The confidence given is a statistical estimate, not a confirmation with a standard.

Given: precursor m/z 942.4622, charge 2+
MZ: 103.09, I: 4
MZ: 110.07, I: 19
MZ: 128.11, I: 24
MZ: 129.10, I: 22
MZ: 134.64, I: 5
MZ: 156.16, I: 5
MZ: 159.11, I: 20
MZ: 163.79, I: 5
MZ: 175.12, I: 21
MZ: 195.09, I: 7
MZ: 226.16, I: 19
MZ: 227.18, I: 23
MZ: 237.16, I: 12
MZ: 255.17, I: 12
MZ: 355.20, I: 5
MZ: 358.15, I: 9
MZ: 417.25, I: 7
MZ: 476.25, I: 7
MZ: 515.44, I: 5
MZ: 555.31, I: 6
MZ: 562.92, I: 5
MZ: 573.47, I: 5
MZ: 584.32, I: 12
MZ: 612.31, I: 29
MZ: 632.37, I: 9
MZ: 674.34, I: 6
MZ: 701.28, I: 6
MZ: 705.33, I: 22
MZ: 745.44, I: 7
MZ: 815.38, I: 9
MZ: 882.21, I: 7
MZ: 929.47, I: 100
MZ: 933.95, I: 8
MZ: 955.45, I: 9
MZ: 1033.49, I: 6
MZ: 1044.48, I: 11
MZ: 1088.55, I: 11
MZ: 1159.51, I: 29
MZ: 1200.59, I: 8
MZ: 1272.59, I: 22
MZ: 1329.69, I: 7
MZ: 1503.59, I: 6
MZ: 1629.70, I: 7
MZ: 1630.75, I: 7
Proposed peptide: [Acetyl]-IVYGHLDDPASQEIER
Chance of being right: 85%
Alternative assignments: nothing close
Mods: acetylation on the N-terminus; Calculated mass: 1882.9061 Da; Error: +2.0 ppm; Precursor neutral mass: 1882.910 Da; Residues the ladder does not order: I1-V2, Y3-G4, P9-S11, Q12-E13, I14-E15
Assigned peaks: 110.07 = H immonium; 128.11 = a1; 175.12 = y1; 195.09 = int GH; 227.18 = a2; 237.16 = b2-H2O; 255.17 = b2; 358.15 = int YGH; 417.25 = y3; 584.32 = a5; 612.31 = b5; 674.34 = y5; 705.33 = y12(2+); 815.38 = y14(2+); 929.47 = y8; 933.95 = prec-NH3(2+); 955.45 = b8; 1044.48 = y9; 1159.51 = y10; 1272.59 = y11

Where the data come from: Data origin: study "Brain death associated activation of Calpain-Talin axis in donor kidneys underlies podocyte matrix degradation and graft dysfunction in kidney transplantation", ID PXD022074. This sample is of Homo sapiens origin. The sample: run type: fraction series; material: kidney cortex biopsy, pooled; fraction: gel slice 09. Protein cleavage by trypsin. Note that the instrument was Q Exactive HF.